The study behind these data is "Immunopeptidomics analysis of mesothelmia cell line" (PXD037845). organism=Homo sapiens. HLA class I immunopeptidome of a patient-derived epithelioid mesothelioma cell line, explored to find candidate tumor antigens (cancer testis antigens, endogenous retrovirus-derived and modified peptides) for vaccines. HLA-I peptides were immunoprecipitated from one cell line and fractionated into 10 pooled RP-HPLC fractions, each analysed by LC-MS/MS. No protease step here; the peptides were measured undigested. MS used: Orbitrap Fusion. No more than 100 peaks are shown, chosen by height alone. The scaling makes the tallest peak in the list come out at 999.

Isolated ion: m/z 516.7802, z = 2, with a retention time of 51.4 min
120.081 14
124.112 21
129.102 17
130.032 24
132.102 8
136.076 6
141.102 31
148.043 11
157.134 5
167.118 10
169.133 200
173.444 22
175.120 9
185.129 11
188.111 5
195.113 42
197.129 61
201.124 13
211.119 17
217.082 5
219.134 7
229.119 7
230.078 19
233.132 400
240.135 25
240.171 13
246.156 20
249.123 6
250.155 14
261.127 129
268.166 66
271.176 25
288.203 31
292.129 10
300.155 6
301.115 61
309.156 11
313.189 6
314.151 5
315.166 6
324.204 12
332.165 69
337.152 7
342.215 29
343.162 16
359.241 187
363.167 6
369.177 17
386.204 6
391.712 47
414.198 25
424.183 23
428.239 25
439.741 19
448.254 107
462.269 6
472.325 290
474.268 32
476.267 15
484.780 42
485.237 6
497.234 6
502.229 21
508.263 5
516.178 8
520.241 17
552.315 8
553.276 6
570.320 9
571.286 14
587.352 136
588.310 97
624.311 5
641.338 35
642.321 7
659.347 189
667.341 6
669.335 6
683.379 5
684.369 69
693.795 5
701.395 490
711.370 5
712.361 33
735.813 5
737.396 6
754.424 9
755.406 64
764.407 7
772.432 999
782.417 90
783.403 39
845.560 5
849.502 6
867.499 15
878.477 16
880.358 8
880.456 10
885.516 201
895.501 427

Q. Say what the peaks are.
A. 132.102 is y1; 288.203 is y2; 359.241 is y3; 472.325 is y4; 587.352 is y5; 701.395 is y6; 772.432 is y7; 885.516 is y8; 261.127 is b2; 332.165 is b3; 271.176 is y2-NH3; 342.215 is y3-NH3; 570.320 is y5-NH3; 683.379 is y6-H2O; 684.369 is y6-NH3; 754.424 is y7-H2O; 755.406 is y7-NH3; 867.499 is y8-H2O; 197.129 is b2-CH4SO; 268.166 is b3-CH4SO; 314.151 is b3-H2O; 497.234 is b5-CH4SO; 233.132 is a2; 484.780 is precursor-CH4SO++; 508.263 is precursor-NH3++; 157.134 is int LA-CO; 185.129 is int LA; 201.124 is int DI-CO; 229.119 is int DI; 230.078 is int ND; 300.155 is int DIA; 301.115 is int AND; 343.162 is int NDI; 414.198 is int LAND

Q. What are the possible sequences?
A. M(+15.99)LANDIARL
Estimated probability: 99%
Not ruled out: none

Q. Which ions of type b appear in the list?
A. b2 and b3.

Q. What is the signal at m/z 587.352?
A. The ion y5 gives the peak at m/z 587.352; it corresponds to the last 5 residues (DIARL), charge 1+.

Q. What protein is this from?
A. EH domain-containing protein 1 (EHD1, Q9H4M9), residues 385 to 393.

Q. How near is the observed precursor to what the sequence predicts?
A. m/z calculated: 516.7790. Resulting error: +2.4 ppm.